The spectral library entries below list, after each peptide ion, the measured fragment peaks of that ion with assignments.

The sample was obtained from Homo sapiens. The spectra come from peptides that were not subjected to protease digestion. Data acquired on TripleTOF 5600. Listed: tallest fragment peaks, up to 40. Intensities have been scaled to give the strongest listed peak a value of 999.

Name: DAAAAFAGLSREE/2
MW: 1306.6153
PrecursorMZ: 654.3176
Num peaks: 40
187.0680 235
187.0740 174 b2
187.0800 120
258.1100 610 b3
258.1300 154
317.1570 138
329.1380 222
329.1480 207 b4
329.1560 201
400.1850 280 b5
453.2170 105
520.2250 108
520.2340 170 y4
520.2500 125
547.2570 222 b6
633.3130 161 y5
633.3290 106
657.3270 114
690.3310 718
690.3440 533 y6
690.3540 559
690.3660 261
761.3600 784
761.3780 847 y7
761.3980 563
908.4040 144
908.4210 511
908.4550 999 y8
908.4730 520
908.4980 217
979.4310 128
979.4620 501
979.4880 682 y9
979.5110 369
979.5480 119
1031.5229 110 b11
1050.4930 133
1050.5070 200
1050.5240 207 y10
1050.5430 321
Estimated probability: 99%

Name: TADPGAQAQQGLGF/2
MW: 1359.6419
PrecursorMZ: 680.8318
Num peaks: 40
120.0840 552
145.0980 372 a2
155.0810 292 b2-H2O
166.0880 733 y1
173.0910 379 b2
201.1520 254
223.1090 749 y2
223.1190 217
270.1040 230 b3-H2O
271.1720 203
288.1180 999 b3
297.1200 331
354.1770 662 int(PGAQ)
382.2070 226
385.1930 207
393.2090 203 y4
399.2090 208
425.2040 305
469.1990 301
513.2200 413
513.2300 344 b6
513.2410 731
539.3030 313
563.2120 463
641.2770 408
641.2900 754 b7
641.3190 358
712.2970 287
712.3150 210 b8
712.3540 210
720.3530 236
720.3710 231 y7
840.3810 393 b9
968.4400 205 b10
1007.4600 262 b11-H2O
1025.4600 441 b11
1025.4780 646
1073.5179 237
1073.5510 208 y11
1137.5620 258
Estimated probability: 99%